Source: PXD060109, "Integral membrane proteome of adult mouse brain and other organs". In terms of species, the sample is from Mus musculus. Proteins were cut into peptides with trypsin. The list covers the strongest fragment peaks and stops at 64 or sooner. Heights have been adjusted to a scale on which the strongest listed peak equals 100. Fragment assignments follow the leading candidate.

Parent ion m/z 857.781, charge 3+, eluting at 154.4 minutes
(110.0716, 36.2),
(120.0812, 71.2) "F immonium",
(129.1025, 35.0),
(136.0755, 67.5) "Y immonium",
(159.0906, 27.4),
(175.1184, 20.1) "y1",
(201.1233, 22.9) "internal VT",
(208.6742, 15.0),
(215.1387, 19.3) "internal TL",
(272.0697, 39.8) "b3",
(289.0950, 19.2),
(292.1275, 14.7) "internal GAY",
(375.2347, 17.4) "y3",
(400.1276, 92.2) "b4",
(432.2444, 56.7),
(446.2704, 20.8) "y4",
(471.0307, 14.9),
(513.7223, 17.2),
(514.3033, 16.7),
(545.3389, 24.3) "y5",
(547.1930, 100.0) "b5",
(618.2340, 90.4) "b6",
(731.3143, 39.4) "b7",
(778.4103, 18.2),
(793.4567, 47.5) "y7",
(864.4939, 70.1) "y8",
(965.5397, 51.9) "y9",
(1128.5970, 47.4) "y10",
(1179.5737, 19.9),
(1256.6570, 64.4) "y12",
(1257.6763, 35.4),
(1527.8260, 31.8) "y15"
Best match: C(pyrocam)GAQFALVTLGTLGAYTAFTVAVTR [0.70]
Precursor neutral mass: 2570.321 Da